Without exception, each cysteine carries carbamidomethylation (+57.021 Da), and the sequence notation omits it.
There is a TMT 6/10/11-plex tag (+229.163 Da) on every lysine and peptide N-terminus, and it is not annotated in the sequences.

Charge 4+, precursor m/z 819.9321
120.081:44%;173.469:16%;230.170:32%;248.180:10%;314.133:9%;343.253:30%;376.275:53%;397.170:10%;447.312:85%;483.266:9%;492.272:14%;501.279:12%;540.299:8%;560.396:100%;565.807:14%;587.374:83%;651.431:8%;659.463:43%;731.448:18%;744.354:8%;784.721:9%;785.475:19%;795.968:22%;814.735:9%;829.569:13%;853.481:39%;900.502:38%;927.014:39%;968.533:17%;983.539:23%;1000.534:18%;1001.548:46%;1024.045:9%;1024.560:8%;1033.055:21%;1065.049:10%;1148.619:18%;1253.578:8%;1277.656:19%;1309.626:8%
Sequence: LPFPTDTFEM[+15.9949]FDECKDGLVLAK
Estimated probability: 99%
Close rivals: none
Mods: oxidation on M10
Molecular formula: C141[13C]12H237N28[15N]3O43S2
Theoretical neutral mass: 3275.7067 Da
Intensity explained: 86%
Species: Chaetomium thermophilum
Identified fragments: y1 +K at 376.28 | y2 +A at 447.31 | y3 +L at 560.40 | y4 +V at 659.46 | y6 +GL at 829.57 | y8^2 +KD at 651.43 | y9^2 +C at 731.45 | y10^2 +E at 795.97 | y11^2 +D at 853.48 | y12^2 +F at 927.01 | y13^2 +M[+15.9949] at 1000.53 | y14^2 +E at 1065.05 | b1 +L at 343.25 | b3 +PF at 587.37 | b5 +PT at 785.48 | b6 +D at 900.50 | b7 +T at 1001.55 | b8 +F at 1148.62 | b9 +E at 1277.66 | b18^2 at 1309.63 | y13-CH4SO^2 at 968.53 | y14-CH4SO^2 at 1033.06 | b7-H2O at 983.54 | PTD internal at 314.13 | F immonium at 120.08 | cleaved tag at 230.17

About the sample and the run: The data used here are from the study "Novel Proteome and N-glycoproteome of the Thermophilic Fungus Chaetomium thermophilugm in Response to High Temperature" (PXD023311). The specimen is from Thermochaetoides thermophila. Experimental condition: strain: CGMCC 3.17990; material: mycelium; medium: CCM medium; time: 3 days growth; temperature: 30, 50 and 55 °C mixed in one TMT set; fraction: 7. The enzyme used for digestion was trypsin. Acquired on Q Exactive Plus with HCD.